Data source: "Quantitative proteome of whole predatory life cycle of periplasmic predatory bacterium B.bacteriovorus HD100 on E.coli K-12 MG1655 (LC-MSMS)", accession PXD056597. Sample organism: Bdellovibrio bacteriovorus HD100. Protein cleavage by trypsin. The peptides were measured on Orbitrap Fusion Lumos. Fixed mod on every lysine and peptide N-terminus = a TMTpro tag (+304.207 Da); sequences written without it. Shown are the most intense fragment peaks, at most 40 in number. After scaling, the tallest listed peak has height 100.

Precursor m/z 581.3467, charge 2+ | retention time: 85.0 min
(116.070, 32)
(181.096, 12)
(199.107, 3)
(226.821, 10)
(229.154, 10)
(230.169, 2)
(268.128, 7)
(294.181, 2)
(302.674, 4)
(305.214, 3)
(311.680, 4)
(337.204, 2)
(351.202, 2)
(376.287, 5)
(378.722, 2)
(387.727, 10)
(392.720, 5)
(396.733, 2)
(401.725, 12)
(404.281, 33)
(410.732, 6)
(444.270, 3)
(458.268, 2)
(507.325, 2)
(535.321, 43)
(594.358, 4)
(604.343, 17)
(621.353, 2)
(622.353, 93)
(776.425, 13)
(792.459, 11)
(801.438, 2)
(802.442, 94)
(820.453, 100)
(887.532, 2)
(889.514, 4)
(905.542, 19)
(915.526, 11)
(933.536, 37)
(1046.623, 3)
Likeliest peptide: VMSPTLLP
Assignment confidence: 99%
PTMs: only the fixed ones; Formula: C47[13C]7H93N9[15N]2O14S; Intensity explained: 85%; Backbone bonds with an ion: 6 of 7; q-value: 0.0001; Observed mass: 1160.679 Da; Residues the ladder does not order: P4-T5
Fragment assignments: y1 = 116.07; internal PT-H2O = 181.10; internal PT = 199.11; y2 = 229.15; cleaved tag = 305.21; a1 = 376.29; b1 = 404.28; a2 = 507.33; b2 = 535.32; a3 = 594.36; b3-H2O = 604.34; b3 = 622.35; a5 = 792.46; b5-H2O = 802.44; b5 = 820.45; a6 = 905.54; b6-H2O = 915.53; b6 = 933.54; b7 = 1046.62